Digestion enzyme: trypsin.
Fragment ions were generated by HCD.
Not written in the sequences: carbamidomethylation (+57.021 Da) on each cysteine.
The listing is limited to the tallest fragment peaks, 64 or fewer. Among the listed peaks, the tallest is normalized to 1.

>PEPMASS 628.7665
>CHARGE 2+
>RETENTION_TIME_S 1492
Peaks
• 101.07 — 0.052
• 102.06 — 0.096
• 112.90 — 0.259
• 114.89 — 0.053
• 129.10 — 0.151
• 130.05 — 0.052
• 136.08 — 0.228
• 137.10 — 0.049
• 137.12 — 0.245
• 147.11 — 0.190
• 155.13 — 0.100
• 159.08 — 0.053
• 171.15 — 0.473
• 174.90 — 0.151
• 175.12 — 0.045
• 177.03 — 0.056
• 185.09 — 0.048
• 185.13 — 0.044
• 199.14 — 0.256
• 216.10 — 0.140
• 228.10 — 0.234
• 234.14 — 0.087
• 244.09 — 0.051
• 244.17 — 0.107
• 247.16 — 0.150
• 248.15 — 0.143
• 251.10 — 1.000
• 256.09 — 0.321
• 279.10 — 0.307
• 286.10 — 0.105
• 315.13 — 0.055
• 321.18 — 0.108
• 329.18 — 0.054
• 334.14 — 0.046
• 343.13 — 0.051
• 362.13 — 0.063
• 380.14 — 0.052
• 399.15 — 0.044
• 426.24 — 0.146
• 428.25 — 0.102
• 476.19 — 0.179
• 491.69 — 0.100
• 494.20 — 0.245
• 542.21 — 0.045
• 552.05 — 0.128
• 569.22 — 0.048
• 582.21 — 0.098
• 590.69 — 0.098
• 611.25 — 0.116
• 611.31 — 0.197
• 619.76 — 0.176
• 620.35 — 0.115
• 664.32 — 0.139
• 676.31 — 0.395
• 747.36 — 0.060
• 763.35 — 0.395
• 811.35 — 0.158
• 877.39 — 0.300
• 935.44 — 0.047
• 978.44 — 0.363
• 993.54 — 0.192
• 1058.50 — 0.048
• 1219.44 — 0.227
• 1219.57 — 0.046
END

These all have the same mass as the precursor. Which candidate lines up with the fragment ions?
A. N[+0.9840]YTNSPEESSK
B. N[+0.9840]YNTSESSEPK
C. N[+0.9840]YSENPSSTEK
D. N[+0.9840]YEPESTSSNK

Answer: A

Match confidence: very high
Ion assignments: a2 251.10; y6 676.31; y7 763.35; y9 978.44; b2 279.10; y8 877.39; Imm-Y 136.08; y1 147.11; prec-H2O^2 619.76; y1-H2O 129.10; y3 321.18; Imm-E 102.06; y2 234.14; b3-H2O 362.13; b3 380.14